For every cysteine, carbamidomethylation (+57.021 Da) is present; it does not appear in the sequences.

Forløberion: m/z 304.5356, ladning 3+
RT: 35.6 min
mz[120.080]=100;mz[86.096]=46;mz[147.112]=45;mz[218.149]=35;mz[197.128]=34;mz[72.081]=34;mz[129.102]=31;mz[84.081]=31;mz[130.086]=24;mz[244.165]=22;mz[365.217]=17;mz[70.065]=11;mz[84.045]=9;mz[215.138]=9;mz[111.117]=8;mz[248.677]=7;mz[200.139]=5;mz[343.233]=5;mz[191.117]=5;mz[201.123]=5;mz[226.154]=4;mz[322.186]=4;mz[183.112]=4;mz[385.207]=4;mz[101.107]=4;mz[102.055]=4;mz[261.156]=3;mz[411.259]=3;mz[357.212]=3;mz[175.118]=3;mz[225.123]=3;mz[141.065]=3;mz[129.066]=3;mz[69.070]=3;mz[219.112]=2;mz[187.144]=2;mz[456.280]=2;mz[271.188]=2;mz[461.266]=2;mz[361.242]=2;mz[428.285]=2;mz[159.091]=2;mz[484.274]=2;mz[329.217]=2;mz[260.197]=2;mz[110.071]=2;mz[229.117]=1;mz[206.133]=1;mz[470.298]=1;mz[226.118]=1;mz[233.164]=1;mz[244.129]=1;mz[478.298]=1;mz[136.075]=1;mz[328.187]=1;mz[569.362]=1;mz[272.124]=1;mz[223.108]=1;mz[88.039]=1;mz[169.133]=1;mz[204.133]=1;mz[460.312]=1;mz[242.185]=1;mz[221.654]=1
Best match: IKDLVVPK
Match probability: 50%
Other contenders: LKDLVVPK - 50%
Assigned peaks for the leading candidate: 70.065 -> P immonium; 72.081 -> V immonium; 84.081 -> K-NH3 immonium; 86.096 -> L/I immonium; 88.039 -> D immonium; 101.107 -> K immonium; 129.102 -> y1-H2O; 130.086 -> y1-NH3; 147.112 -> y1; 221.654 -> y4^2+; 226.154 -> y2-H2O; 242.185 -> b2; 244.165 -> y2; 328.187 -> internal DLV; 329.217 -> a3; 343.233 -> y3; 357.212 -> b3; 456.280 -> internal KDLV; 470.298 -> b4; 569.362 -> b5

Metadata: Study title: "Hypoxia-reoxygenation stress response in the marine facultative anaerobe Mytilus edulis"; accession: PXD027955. Sample species: Mytilus edulis. Conditions of this sample: material: digestive gland mitochondria; extract: phosphoprotein enrichment; treatment: hypoxia-reoxygenation (10 min anoxia, 15 min reoxygenation). Proteins were proteolysed with trypsin. The mass spectrometer used for acquisition was Q Exactive.